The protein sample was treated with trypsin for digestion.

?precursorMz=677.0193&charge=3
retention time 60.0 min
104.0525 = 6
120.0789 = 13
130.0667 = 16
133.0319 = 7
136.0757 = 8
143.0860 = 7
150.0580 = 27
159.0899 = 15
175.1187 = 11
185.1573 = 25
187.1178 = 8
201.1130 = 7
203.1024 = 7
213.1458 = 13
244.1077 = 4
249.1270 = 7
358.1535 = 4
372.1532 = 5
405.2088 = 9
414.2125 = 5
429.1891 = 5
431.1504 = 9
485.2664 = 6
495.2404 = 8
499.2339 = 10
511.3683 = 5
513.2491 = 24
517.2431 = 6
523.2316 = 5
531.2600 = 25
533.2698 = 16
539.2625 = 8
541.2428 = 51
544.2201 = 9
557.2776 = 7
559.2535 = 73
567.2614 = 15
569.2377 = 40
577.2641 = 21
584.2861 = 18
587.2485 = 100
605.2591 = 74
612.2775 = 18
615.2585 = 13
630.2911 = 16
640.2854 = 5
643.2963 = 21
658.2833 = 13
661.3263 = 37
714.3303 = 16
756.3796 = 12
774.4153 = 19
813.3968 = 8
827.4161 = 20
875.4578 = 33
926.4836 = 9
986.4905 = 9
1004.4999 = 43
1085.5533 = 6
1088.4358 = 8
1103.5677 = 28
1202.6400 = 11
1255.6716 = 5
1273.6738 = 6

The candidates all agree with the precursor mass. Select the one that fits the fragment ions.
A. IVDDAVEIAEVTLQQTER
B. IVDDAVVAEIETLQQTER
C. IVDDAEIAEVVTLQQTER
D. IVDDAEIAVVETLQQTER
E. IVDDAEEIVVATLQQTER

Choice D (IVDDAEIAVVETLQQTER).

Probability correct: 99%
Peak assignments: 175.1187: y1 | 405.2088: y3 | 533.2698: y4 | 661.3263: y5 | 774.4153: y6 | 875.4578: y7 | 1004.4999: y8 | 1103.5677: y9 | 1202.6400: y10 | 1273.6738: y11 | 643.2963: b6 | 756.3796: b7 | 827.4161: b8 | 926.4836: b9 | 986.4905: y8-H2O | 1085.5533: y9-H2O | 1255.6716: y11-H2O